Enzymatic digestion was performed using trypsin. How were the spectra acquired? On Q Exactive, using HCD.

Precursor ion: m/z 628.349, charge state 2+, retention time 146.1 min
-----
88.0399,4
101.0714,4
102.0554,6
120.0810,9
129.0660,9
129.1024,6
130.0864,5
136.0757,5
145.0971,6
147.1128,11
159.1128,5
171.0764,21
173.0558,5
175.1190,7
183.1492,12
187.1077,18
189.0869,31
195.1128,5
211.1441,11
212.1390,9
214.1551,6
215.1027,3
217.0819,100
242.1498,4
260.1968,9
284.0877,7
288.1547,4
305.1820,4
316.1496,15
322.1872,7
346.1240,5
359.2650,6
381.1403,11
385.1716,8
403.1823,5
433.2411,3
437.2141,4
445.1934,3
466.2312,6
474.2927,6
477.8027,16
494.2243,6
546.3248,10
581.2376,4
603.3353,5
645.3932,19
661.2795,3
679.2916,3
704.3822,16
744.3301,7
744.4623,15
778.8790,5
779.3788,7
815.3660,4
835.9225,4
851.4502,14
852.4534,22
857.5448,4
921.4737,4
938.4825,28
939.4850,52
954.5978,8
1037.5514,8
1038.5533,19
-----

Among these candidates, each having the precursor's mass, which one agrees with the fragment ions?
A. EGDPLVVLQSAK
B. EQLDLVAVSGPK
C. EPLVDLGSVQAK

(A)

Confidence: very high, 99%
Identified fragments:
88.0399	Imm-D
101.0714	Imm-Q
102.0554	a(1)
129.1024	y(1)-H2O
130.0864	y(1)-NH3
147.1128	y(1)
284.0877	b(3)-H2O
288.1547	y(3)-NH3
305.1820	y(3)
381.1403	b(4)-H2O
433.2411	y(4)
477.8027	y(9)²⁺
494.2243	b(5)-H2O
546.3248	y(5)
645.3932	y(6)
744.4623	y(7)
857.5448	y(8)
954.5978	y(9)
1038.5533	b(10)
Probably co-isolated: TDVSFTEDVLK (2+, m/z 627.32): b(2) 217.0819, y(2) 260.1968, b(3) 316.1496, y(3) 359.2650, b(4) 403.1823, y(4) 474.2927, y(5) 603.3353, y(6) 704.3822, y(7) 851.4502, y(8) 938.4825, y(9) 1037.5514